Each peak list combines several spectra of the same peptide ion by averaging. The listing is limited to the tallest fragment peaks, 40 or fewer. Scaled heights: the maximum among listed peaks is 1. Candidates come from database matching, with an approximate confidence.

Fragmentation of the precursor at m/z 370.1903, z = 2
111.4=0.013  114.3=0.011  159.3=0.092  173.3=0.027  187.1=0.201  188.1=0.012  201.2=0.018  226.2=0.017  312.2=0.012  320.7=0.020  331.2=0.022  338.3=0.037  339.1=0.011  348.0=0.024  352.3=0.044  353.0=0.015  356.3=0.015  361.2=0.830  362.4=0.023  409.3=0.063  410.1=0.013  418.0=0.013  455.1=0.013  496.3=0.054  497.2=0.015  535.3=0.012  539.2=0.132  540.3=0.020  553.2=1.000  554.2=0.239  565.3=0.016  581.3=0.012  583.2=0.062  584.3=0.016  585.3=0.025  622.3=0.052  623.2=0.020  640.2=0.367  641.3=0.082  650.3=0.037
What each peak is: 338.3 y2 +YR, 409.3 y3 +A, 496.3 y4 +S, 553.2 y5 +G, 640.2 y6 +S, 187.1 b2 +VS, 331.2 b4 +GS, 622.3 y6-H2O, 159.3 a2, 361.2 prec-H2O(2+), 410.1 y3 isotope, 497.2 y4 isotope, 554.2 y5 isotope, 623.2 y6-H2O isotope, 641.3 y6 isotope
Possible peptides:
* VSGSAYR | 99%
Mods: none | Chemical formula: C31H50N10O11 | Theoretical neutral mass: 738.3661 Da | Bond coverage: 5 of 6

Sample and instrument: The sample was obtained from Escherichia coli. Peptide fragmentation: CID. Fragment masses are of low resolution, good to about 0.5 m/z.